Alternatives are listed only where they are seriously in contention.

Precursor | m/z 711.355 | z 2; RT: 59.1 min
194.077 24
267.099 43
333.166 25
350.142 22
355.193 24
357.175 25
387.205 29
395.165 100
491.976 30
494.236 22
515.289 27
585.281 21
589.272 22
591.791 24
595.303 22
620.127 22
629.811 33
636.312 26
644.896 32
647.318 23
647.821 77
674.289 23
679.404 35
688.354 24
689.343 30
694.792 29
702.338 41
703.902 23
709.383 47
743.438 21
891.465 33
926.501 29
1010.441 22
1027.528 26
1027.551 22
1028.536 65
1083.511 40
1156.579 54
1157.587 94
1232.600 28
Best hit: (+57.02)-AHETAFLSWFR, 0.65; or AH(+57.02)ETAFLSWFR, 0.10
Fragment matches (best match): 395.17 is b3 | 595.30 is y4 | 647.32 is y10++ | 702.34 is p-H2O++ | 926.50 is y7 | 1027.53 is y8 | 1156.58 is y9

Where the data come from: The sample was taken from Homo sapiens. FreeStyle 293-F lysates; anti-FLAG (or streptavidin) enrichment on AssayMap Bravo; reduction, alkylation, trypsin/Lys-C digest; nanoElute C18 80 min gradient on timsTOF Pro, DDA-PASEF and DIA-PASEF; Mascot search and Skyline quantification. Sample conditions: strain: FreeStyle 293-F; material: cells; treatment: vehicle (DMSO); time: 10 min. The digestion used trypsin.